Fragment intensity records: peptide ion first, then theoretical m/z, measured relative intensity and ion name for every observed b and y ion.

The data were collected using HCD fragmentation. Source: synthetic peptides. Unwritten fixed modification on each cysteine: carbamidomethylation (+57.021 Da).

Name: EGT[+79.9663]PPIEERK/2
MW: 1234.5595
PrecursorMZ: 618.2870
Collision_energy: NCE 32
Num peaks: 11
147.113 3 y1
187.071 2 b2
303.214 5 y2
368.085 10 b3
386.222 12 y6(2+)
432.257 9 y3
434.748 100 y7(2+)
561.299 12 y4
674.383 10 y5
771.436 54 y6
868.489 36 y7

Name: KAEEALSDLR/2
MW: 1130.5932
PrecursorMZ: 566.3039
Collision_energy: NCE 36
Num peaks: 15
175.119 12 y1
200.139 7 b2
288.203 100 y2
329.182 5 b3
403.230 2 y3
458.225 2 b4
490.262 8 y4
529.262 3 b5
603.346 10 y5
642.346 3 b6
674.383 23 y6
803.426 23 y7
844.405 10 b8
932.468 39 y8
1003.505 53 y9

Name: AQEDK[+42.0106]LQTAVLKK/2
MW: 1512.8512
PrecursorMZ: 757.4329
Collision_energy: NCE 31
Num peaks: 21
147.113 26 y1
200.103 100 b2
275.208 54 y2
329.146 21 b3
388.292 41 y3
444.173 7 b4
487.360 23 y4
535.850 7 y9(2+)
558.397 25 y5
593.364 7 y10(2+)
614.278 19 b5
657.885 42 y11(2+)
659.445 44 y6
721.914 9 y12(2+)
727.362 10 b6
787.504 70 y7
900.588 92 y8
1070.693 43 y9
1126.574 7 b10
1185.720 58 y10
1314.763 100 y11

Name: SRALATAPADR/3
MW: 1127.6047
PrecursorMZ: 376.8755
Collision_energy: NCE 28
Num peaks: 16
158.092 1 b3(2+)
175.119 18 y1
229.622 67 y4(2+)
244.140 1 b2
265.140 2 y5(2+)
290.146 5 y2
300.677 2 b6(2+)
315.178 3 b3
361.183 28 y3
428.262 10 b4
458.236 100 y4
499.299 19 b5
529.273 9 y5
600.346 21 b6
630.321 3 y6
671.383 11 b7

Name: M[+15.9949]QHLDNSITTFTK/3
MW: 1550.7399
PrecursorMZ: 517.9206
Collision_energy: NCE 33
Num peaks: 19
147.113 12 y1
248.160 31 y2
276.101 3 b2
299.166 2 y5(2+)
321.139 6 b5(2+)
378.161 9 b6(2+)
395.229 28 y3
413.160 19 b3
421.677 13 b7(2+)
496.277 23 y4
526.244 7 b4
528.743 1 b9(2+)
597.324 100 y5
641.271 10 b5
710.408 12 y6
755.314 11 b6
797.440 4 y7
842.346 23 b7
911.483 1 y8

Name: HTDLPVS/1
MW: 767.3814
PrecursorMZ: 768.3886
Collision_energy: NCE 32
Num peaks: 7
239.114 48 b2
302.171 28 y3
354.141 79 b3
415.255 5 y4
467.225 100 b4
564.278 8 b5
663.346 16 b6

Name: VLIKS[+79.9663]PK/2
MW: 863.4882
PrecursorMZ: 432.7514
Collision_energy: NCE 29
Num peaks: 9
147.113 21 y1
213.160 58 b2
244.166 65 y2
326.675 12 y5(2+)
383.217 39 y6(2+)
411.164 11 y3
539.259 35 y4
652.343 100 y5
765.427 36 y6

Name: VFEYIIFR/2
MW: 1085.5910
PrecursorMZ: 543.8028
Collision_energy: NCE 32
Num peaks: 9
175.119 18 y1
247.144 24 b2
322.187 9 y2
376.187 8 b3
435.271 19 y3
548.355 23 y4
711.419 56 y5
840.461 100 y6
987.530 31 y7

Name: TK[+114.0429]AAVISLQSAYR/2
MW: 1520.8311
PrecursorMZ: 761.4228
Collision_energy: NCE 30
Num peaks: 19
175.119 6 y1
338.182 3 y2
344.193 22 b2
409.219 2 y3
415.230 22 b3
486.267 11 b4
496.251 6 y4
585.336 14 b5
624.310 9 y5
698.420 7 b6
710.899 5 y12(2+)
737.394 9 y6
785.452 2 b7
824.426 50 y7
898.536 1 b8
937.510 63 y8
1036.579 39 y9
1107.616 54 y10
1178.653 100 y11